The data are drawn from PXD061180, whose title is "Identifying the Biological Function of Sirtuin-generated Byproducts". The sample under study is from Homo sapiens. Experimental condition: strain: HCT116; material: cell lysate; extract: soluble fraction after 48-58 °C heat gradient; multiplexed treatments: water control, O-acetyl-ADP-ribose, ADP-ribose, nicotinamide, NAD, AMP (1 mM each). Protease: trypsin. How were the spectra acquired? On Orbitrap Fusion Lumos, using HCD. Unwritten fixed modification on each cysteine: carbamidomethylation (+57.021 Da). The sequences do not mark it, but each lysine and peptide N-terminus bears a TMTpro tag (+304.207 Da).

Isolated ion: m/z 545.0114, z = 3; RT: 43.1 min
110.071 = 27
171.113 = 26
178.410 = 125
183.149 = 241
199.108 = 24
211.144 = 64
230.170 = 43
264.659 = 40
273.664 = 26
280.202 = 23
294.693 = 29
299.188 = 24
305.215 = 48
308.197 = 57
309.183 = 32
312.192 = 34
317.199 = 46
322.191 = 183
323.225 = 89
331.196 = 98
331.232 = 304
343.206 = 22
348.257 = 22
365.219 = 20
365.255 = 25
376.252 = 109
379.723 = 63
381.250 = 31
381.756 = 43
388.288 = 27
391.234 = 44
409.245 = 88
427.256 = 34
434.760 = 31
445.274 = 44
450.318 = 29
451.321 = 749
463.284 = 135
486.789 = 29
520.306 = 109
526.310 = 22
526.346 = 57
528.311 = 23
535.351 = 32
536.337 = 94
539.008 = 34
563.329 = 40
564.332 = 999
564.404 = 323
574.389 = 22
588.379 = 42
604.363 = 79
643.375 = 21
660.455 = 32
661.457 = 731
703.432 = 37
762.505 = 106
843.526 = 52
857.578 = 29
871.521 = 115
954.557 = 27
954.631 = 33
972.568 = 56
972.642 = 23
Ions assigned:
451.32  y1
564.40  y2
661.46  y3
331.23  y3++
762.51  y4
381.76  y4++
972.64  y6
535.35  y7++
376.25  b1
463.28  b2
564.33  b3
871.52  b6
972.57  b7
857.58  y5-H2O
954.63  y6-H2O
526.35  y7-H2O++
445.27  b2-H2O
643.38  b4-H2O
954.56  b7-H2O
348.26  a1
536.34  a3
843.53  a6
539.01  precursor-H2O+++
171.11  TP-CO internal
183.15  PL-CO internal
199.11  TP internal
211.14  PL internal
308.20  PPL internal
312.19  PLT internal
409.25  TPPL internal
305.22  tag ion
Peptide candidates:
1. ASTPPLTPIK (confident)
PTMs: only the fixed ones
Elemental formula: C63[13C]14H131N13[15N]4O20
Calculated monoisotopic mass: 1632.0107 Da
Precursor error: +1.0 ppm
Explained intensity: 75%
Cleavages seen: 8 of 9
Precursor neutral mass: 1632.012 Da
Specificity: one end was not made by the enzyme
Order taken from the database: P5-L6